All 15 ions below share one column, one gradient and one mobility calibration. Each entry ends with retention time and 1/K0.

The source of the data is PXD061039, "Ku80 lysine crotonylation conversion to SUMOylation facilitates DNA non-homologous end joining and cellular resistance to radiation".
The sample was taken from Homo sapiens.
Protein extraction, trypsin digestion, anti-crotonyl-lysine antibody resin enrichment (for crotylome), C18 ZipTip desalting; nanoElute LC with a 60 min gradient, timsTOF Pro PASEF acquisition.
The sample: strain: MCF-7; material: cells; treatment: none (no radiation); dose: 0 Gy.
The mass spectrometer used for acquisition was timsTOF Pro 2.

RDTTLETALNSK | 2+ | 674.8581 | 12.9 min | 0.990
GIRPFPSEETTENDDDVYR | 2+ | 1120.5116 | 28.5 min | 1.235
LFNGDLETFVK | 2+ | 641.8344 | 54.2 min | 0.953
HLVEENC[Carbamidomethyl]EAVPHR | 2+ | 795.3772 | 7.1 min | 1.062
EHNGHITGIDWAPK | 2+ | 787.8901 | 18.6 min | 1.039
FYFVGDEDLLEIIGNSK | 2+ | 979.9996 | 83.4 min | 1.181
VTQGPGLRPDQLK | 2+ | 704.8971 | 13.8 min | 1.002
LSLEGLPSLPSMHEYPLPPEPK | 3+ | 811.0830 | 70.6 min | 0.942
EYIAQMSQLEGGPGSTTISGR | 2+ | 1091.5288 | 44.4 min | 1.220
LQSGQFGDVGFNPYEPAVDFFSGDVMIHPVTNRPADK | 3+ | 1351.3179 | 79.3 min | 1.160
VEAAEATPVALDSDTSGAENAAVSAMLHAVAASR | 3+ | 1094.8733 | 78.4 min | 1.241
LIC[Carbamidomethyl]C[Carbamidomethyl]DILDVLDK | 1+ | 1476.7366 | 71.7 min | 0.785
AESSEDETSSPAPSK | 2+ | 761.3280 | 4.4 min | 0.992
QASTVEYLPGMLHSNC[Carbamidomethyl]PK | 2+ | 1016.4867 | 34.8 min | 1.209
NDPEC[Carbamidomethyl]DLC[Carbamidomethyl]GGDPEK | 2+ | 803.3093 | 13.4 min | 1.007